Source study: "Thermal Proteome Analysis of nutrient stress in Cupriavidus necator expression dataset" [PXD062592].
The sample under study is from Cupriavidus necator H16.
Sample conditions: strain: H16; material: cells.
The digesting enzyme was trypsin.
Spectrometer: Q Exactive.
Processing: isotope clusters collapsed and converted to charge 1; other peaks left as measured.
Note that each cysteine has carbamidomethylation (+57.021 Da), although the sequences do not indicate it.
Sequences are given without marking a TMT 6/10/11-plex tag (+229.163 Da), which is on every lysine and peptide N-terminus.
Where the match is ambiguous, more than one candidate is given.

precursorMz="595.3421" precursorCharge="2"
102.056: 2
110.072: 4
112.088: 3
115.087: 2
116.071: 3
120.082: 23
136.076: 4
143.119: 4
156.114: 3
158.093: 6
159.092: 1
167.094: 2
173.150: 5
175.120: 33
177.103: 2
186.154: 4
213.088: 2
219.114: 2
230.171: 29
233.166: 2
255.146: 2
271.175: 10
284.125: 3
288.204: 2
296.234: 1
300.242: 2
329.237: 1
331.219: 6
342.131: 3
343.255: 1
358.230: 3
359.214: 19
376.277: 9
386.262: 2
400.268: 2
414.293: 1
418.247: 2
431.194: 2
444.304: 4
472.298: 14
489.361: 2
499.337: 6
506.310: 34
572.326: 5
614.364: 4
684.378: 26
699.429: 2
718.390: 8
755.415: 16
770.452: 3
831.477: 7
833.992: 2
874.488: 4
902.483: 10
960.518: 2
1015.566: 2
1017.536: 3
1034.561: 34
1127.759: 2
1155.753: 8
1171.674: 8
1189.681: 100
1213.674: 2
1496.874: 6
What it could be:
1) ELPDAFLR | high, 99%
Molecular formula: C52[13C]4H89N12[15N]O15 | Intensity explained: 71% | Protein: MoxR family ATPase (H16_A1118, Q0KCL2)
Interpreted peaks:
1189.681: precursor
506.310: y(4)
175.120: y(1)
230.171: tag ion
684.378: b(4)
120.082: imm(F)
359.214: b(1)
755.415: b(5)
472.298: b(2)
902.483: b(6)
271.175: y(2)-NH3
718.390: y(6)
831.477: y(7)
331.219: a(1)
158.093: y(1)-NH3
874.488: a(6)
444.304: a(2)
284.125: int PDA
112.088: imm(R-NH3)
213.088: int PD
219.114: int AF
418.247: y(3)-NH3
102.056: imm(E)
1015.566: b(7)
288.204: y(2)
431.194: int PDAF